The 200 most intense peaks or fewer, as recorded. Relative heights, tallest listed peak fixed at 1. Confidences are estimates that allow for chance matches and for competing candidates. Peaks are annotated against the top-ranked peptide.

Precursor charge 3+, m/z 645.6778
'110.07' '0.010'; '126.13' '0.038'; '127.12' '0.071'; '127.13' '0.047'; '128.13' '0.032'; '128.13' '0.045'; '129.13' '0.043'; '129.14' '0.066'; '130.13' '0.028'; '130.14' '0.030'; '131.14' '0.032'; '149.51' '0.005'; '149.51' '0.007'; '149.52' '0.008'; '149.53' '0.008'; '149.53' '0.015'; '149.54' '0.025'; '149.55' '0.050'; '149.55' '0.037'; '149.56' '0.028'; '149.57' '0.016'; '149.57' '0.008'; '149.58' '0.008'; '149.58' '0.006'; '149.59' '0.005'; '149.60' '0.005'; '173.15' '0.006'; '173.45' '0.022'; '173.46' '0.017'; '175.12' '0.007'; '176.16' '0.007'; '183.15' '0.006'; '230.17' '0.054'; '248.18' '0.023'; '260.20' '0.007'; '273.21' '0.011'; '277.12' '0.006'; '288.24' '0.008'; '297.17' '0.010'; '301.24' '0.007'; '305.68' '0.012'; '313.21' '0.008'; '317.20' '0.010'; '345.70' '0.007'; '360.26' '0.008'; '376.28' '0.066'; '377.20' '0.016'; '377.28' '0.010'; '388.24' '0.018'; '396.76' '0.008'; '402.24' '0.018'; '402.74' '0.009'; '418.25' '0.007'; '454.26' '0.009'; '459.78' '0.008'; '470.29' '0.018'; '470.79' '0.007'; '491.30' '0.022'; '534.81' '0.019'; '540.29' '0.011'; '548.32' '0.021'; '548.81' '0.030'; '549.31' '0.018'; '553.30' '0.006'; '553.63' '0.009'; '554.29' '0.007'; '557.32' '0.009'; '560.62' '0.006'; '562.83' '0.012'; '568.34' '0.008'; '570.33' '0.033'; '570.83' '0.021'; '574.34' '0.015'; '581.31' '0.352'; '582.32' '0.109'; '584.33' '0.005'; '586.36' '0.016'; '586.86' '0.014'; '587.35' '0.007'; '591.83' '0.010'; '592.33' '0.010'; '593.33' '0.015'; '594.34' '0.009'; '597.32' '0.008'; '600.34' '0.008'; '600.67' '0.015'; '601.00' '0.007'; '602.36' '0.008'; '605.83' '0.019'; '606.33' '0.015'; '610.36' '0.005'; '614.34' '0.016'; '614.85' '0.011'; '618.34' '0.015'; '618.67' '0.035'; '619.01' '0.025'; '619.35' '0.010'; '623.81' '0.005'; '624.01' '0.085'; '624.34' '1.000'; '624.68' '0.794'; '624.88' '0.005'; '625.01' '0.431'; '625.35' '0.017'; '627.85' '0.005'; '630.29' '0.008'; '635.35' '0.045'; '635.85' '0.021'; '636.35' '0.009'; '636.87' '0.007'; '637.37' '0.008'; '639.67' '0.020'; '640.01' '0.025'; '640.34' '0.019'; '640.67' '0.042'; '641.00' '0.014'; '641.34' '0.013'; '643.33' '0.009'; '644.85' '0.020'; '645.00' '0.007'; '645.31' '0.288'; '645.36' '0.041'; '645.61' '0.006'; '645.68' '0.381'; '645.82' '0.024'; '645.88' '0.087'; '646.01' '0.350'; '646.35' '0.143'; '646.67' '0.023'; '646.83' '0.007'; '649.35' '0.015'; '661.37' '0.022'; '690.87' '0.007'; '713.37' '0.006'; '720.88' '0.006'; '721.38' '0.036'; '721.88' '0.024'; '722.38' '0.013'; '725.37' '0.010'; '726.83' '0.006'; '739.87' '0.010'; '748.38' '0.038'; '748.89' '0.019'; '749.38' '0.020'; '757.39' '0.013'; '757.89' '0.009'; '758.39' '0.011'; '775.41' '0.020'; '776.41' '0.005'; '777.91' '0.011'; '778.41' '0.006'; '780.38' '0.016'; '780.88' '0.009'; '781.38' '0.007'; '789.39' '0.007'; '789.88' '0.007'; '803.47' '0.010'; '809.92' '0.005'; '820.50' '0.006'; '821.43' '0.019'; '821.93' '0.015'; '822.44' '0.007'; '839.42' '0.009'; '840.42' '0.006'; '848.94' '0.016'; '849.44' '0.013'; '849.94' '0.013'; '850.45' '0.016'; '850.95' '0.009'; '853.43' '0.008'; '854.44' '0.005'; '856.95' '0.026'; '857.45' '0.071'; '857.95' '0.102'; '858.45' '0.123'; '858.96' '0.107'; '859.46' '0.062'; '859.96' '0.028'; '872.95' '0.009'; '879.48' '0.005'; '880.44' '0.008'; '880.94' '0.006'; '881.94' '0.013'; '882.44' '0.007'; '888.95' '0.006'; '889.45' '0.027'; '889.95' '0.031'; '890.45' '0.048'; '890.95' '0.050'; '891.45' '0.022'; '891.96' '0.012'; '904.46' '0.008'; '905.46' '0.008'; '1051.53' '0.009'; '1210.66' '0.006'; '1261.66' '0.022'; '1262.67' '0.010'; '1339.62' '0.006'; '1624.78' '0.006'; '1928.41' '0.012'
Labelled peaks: 376.28 [y1 +K(tmt)], 491.30 [y2 +D], 725.37 [y4 +SM(ox)], 839.42 [y5 +N], 809.92 [y11++], 317.20 [b1 +(tmt)-S], 454.26 [b2 +H], 610.36 [b3 +R], 305.68 [b3++], 820.50 [b5 +PI], 548.81 [b7++ +FE], 1210.66 [b8 +N], 605.83 [b8++], 649.35 [b9++ +S], 780.38 [b11++ +M(ox)D], 574.34 [y3-CH4SO], 661.37 [y4-CH4SO], 775.41 [y5-CH4SO], 904.46 [y6-CH4SO], 1051.53 [y7-CH4SO], 1261.66 [y9-CH4SO], 777.91 [y11-CH4SO++], 593.33 [b3-NH3], 297.17 [b3-NH3++], 345.70 [b4-NH3++], 803.47 [b5-NH3], 402.24 [b5-NH3++], 540.29 [b7-NH3++], 597.32 [b8-NH3++], 624.34 [precursor-CH4SO+++], 639.67 [precursor-H2O+++], 645.68 [precursor+++], 110.07 [imm. H], 230.17 [cleaved tag], 126.13 [reporter ion], 127.12 [reporter ion], 127.13 [reporter ion], 128.13 [reporter ion], 128.13 [reporter ion], 129.13 [reporter ion], 129.14 [reporter ion], 130.13 [reporter ion], 130.14 [reporter ion], 131.14 [reporter ion], 377.28 [y1 isotope], 402.74 [b5-NH3++ isotope], 549.31 [b7++ isotope], 594.34 [b3-NH3 isotope], 606.33 [b8++ isotope], 624.68 [precursor-CH4SO+++ isotope], 625.01 [precursor-CH4SO+++ 2nd isotope], 625.35 [precursor-CH4SO+++ 3rd isotope], 640.01 [precursor-H2O+++ isotope], 640.34 [precursor-H2O+++ 2nd isotope], 640.67 [precursor-H2O+++ 3rd isotope], 646.01 [precursor+++ isotope], 646.35 [precursor+++ 2nd isotope], 776.41 [y5-CH4SO isotope], 778.41 [y11-CH4SO++ isotope], 780.88 [b11++ isotope], 781.38 [b11++ 2nd isotope], 840.42 [y5 isotope], 905.46 [y6-CH4SO isotope], 1262.67 [y9-CH4SO isotope]
Candidate sequences:
  (tmt)-SHRPIFENSM(ox)DK(tmt) (90%)
Mods: a TMT 6/10/11-plex tag on the N-terminus, oxidation on M10 and a TMT 6/10/11-plex tag on K12
Calculated mass: 1934.0086 Da
Precursor error: +1.5 ppm
Explained intensity: 57%
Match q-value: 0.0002

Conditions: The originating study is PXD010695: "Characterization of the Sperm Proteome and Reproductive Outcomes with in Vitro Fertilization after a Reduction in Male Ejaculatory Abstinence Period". The biological source of the sample is Homo sapiens. Experimental condition: material: sperm from semen; clinical group: normal. Proteins were proteolysed with trypsin. Instrument: Orbitrap Fusion (fragmentation by HCD).